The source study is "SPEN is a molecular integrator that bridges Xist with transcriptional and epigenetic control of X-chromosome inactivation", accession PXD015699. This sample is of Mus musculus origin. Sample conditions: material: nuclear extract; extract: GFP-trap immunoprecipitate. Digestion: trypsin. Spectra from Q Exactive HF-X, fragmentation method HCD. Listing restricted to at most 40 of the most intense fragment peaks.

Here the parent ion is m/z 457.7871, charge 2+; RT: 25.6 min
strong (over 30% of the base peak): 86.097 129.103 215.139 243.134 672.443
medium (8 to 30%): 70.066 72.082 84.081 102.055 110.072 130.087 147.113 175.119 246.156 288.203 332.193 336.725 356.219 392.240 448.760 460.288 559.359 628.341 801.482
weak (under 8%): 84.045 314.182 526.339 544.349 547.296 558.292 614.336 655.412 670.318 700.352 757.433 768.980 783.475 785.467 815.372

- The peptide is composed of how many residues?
  Its length is 8 residues.

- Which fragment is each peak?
  m/z 147.113: y1
m/z 332.193: y3
m/z 460.288: y4
m/z 559.359: y5
m/z 672.443: y6
m/z 336.725: y6++
m/z 801.482: y7
m/z 243.134: b2
m/z 356.219: b3
m/z 129.103: y1-H2O
m/z 130.087: y1-NH3
m/z 314.182: y3-H2O
m/z 655.412: y6-NH3
m/z 783.475: y7-H2O
m/z 392.240: y7-H2O++
m/z 215.139: a2
m/z 72.082: immonium V
m/z 84.045: immonium E-H2O
m/z 84.081: immonium K-NH3
m/z 86.097: immonium L/I
m/z 102.055: immonium E

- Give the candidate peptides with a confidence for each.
    LELVKGQK (99%)

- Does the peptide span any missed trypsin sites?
  The peptide has 1, after K5.